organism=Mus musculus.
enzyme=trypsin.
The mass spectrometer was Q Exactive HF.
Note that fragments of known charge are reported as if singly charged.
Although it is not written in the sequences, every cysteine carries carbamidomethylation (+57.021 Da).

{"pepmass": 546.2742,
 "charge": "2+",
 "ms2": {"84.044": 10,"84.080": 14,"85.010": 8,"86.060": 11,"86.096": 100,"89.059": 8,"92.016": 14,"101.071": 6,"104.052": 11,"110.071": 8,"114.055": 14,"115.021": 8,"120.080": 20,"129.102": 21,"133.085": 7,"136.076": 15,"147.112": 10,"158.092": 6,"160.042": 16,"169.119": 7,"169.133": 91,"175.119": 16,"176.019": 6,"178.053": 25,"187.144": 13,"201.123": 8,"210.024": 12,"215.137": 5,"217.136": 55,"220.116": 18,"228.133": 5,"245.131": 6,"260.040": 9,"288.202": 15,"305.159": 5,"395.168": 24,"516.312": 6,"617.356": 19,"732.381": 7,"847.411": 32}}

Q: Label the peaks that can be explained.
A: 175.119 y1 | 288.202 y2 | 516.312 y4 | 617.356 y5 | 732.381 y6 | 847.411 y7 | 245.131 b2 | 158.092 y1-NH3 | 217.136 a2 | 84.044 imm. E-H2O | 86.096 imm. L/I | 104.052 imm. M

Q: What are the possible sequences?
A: LMDDTVEIR
Reliability: 0.99

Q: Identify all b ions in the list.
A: b2.

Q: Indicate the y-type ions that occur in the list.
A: y1, y2, y4, y5, y6 and y7.

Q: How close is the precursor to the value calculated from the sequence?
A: Computed m/z 546.2737, giving +0.9 ppm error.